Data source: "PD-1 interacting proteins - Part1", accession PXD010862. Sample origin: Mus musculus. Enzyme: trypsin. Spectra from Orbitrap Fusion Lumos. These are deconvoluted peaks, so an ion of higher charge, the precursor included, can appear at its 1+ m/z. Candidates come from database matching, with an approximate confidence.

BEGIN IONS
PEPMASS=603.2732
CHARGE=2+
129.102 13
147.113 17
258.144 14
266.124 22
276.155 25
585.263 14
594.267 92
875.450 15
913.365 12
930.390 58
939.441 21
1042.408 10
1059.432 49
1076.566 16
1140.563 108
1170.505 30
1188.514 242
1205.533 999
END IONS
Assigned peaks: 147.113 = y1 +K; 276.155 = y2 +E; 930.390 = b8; 1059.432 = b9 +E; 129.102 = y1-18; 258.144 = y2-18; 913.365 = b8-17; 1042.408 = b9-17; 594.267 = prec-18^2+; 1205.533 = prec
Suggested sequence: QGRDEQSEEK
Confidence in the match: uncertain
Neutral mass: 1204.532 Da